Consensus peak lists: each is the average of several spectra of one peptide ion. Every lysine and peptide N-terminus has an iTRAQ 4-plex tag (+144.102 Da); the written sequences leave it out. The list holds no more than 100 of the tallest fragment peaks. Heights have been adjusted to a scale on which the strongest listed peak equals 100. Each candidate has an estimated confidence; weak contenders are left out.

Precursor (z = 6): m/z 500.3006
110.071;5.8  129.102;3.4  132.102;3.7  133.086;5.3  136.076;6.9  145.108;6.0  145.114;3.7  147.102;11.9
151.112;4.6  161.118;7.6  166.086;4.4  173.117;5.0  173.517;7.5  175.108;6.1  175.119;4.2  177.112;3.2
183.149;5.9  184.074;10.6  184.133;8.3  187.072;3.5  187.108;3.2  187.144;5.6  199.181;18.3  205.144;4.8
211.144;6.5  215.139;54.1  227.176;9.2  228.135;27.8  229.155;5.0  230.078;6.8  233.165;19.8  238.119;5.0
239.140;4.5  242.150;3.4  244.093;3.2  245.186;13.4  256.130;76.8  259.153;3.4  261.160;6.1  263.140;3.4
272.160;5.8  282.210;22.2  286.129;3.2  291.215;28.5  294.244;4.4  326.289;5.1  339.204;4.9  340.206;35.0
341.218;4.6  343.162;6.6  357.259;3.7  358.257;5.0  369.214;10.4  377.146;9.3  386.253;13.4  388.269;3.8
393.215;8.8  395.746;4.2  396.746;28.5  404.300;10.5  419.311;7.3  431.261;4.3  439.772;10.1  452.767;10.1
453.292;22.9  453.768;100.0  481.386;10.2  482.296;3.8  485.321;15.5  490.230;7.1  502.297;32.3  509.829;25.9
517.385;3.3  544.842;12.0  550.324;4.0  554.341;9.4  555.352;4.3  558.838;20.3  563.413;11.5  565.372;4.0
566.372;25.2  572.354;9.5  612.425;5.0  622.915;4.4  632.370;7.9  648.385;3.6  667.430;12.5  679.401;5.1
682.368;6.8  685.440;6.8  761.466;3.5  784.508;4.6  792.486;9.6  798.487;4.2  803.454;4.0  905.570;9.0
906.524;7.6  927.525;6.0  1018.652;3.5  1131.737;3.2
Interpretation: FKDINPLFINDFILILNDKK 99%
Mods: only the fixed ones
Stretches of unproven order: F1-D3, I9-D11, L16-D18
Fragment assignments: [(145.108, "cleaved tag"), (282.210, "y2^2"), (291.215, "y1"), (340.206, "b3^2"), (341.218, "internal-ILN"), (343.162, "internal-DIN"), (377.146, "internal-NDF"), (396.746, "b4^2"), (453.292, "y5^2"), (453.768, "b5^2"), (490.230, "internal-FIND"), (502.297, "b6^2"), (509.829, "y6^2"), (550.324, "b7-NH3^2"), (558.838, "b7^2"), (563.413, "y2"), (566.372, "y7^2"), (622.915, "y8^2"), (632.370, "b8^2"), (679.401, "b3"), (792.486, "b4"), (803.454, "b11^2"), (905.570, "y5"), (906.524, "b5"), (1018.652, "y6"), (1131.737, "y7")]

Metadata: The sample was prepared from Plasmodium falciparum. Peptide fragmentation: HCD.